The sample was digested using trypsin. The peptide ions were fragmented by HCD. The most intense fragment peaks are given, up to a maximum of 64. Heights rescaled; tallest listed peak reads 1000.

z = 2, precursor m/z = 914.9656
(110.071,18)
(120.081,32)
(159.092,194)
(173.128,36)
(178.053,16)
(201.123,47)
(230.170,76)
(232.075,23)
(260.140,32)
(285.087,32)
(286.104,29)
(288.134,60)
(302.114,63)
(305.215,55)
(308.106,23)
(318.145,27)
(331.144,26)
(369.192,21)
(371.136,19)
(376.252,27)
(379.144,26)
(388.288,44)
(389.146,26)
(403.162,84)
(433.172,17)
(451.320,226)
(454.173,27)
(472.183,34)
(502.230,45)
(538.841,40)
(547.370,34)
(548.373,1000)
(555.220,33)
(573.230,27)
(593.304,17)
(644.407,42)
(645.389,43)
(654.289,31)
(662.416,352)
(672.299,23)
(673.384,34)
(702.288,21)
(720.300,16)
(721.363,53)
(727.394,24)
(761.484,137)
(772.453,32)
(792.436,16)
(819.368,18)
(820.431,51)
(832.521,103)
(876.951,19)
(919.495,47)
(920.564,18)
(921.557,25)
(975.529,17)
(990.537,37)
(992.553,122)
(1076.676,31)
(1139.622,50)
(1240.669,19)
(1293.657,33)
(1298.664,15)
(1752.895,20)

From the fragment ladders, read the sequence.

Converting the precursor at m/z 914.9656 (2+) to neutral mass gives 1827.917 Da.

Reading the y ions from the C-terminus, with water plus a proton (19.018) as the start:
y1 451.320: +432.302 = K(+304.21)
y2 548.373: +97.053 = P
y3 662.416: +114.043 = N
y4 761.484: +99.068 = V
y5 832.521: +71.037 = A
y6 992.553: +160.032 = C(+57.02)
y7 1139.622: +147.069 = F
y8 1240.669: +101.047 = T
Gap from the last y ion to MH+: 588.25 = a gap of unknown composition

The b series is read from the N-terminus and starts from a proton (1.007):
b2 201.123: +200.116 = maybe L/I + S, or T + V; order not shown
b4 502.230: +301.107 = maybe D + W; order not shown

b 502.230 plus y 1240.669 differs from the neutral mass plus two protons by 87.03 = S

What the steps support is <gap 200.116><gap 301.107>STFC(+57.02)AVNPK(+304.21); they leave the rest open.

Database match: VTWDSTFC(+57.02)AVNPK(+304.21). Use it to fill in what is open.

VT accounts for the 200.116 gap (calc. 200.116).
WD accounts for the 301.107 gap (calc. 301.106).
Whole peptide: calculated 1827.915 Da, measured 1827.917.

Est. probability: 99%
Ion assignments:
- immonium F, 120.081
- immonium W, 159.092
- a2, 173.128
- b2, 201.123
- int(C(+57.02)A), 232.075
- int(TW-CO), 260.140
- int(TW), 288.134
- int(WD), 302.114
- cleaved tag, 305.215
- int(FC(+57.02)), 308.106
- int(C(+57.02)AV), 331.144
- b3-H2O, 369.192
- int(WDS-H2O), 371.136
- int(FC(+57.02)A), 379.144
- int(WDS), 389.146
- int(TWD), 403.162
- y1, 451.320
- b4, 502.230
- y2, 548.373
- y3-H2O, 644.407
- y3-NH3, 645.389
- y3, 662.416
- b6-H2O, 672.299
- y4, 761.484
- b7-H2O, 819.368
- y5, 832.521
- y6-NH3, 975.529
- y6, 992.553
- y7, 1139.622
- y8, 1240.669